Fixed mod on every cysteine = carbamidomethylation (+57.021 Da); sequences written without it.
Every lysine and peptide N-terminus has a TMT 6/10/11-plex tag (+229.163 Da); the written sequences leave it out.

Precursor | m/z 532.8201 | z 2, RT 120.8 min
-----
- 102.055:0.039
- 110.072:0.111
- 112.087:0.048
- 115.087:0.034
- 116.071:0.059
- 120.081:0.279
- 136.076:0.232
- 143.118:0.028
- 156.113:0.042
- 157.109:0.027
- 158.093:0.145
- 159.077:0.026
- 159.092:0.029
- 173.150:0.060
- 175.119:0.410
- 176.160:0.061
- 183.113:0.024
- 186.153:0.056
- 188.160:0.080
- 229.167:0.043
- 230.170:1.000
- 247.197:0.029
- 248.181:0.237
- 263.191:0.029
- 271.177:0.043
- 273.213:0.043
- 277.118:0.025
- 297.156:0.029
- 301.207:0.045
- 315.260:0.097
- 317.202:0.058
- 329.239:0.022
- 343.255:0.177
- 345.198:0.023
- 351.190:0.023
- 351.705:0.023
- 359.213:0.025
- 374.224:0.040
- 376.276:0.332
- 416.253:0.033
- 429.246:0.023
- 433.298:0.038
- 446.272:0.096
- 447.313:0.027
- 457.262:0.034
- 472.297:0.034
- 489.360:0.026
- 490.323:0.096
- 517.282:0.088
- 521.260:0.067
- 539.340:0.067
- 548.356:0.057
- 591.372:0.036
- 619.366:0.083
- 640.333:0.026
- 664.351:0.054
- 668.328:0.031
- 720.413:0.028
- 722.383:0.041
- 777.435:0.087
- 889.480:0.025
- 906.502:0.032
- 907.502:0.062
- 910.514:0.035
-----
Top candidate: LFETGLR
Probability correct: 50%
Runners-up: LFETGIR (prob. 50%)
Measured neutral mass: 1063.626 Da
Peak identities (best match): [(102.055, "immonium E"), (112.087, "immonium R-NH3"), (120.081, "immonium F"), (157.109, "y1-H2O"), (158.093, "y1-NH3"), (175.119, "y1"), (230.170, "cleaved tag"), (271.177, "y2-NH3"), (315.260, "a1"), (343.255, "b1"), (429.246, "y4-NH3"), (446.272, "y4"), (490.323, "b2"), (591.372, "a3"), (619.366, "b3"), (720.413, "b4"), (722.383, "y6"), (777.435, "b5")]

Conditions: The proteins had been digested by trypsin. Acquired on Q Exactive HF with HCD.